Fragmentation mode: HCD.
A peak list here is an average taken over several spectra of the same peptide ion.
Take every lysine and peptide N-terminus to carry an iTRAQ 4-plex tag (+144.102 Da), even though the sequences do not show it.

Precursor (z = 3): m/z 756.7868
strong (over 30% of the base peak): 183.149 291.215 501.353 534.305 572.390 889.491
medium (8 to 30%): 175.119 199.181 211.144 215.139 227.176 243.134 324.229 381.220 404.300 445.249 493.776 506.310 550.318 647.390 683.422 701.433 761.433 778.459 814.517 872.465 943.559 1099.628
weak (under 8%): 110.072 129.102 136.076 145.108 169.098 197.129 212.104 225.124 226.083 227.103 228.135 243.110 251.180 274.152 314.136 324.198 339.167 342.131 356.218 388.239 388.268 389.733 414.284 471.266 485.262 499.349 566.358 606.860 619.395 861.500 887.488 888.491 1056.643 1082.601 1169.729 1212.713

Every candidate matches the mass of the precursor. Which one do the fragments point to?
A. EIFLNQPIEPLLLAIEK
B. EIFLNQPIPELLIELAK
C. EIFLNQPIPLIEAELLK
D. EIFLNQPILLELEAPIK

D

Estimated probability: 0.99
Labelled peaks: 145.108 whole tag | 169.098 AP internal | 183.149 PI-CO internal | 199.181 IL-CO internal | 211.144 PI internal | 215.139 LE-CO internal | 225.124 LE-H2O internal | 227.176 IL internal | 228.135 LN internal | 243.110 NQ internal | 243.134 LE internal | 251.180 y3++ | 274.152 b1 | 291.215 y1 | 324.229 PIL internal | 356.218 LLE internal | 404.300 y2 | 485.262 LELE internal | 501.353 y3 | 506.310 a3 | 534.305 b3 | 566.358 PILLE internal | 572.390 y4 | 619.395 a4 | 647.390 b4 | 683.422 y5-H2O | 701.433 y5 | 761.433 b5 | 814.517 y6 | 861.500 a6 | 872.465 b6-NH3 | 889.491 b6 | 943.559 y7 | 1056.643 y8 | 1082.601 b8-NH3 | 1099.628 b8 | 1169.729 y9 | 1212.713 b9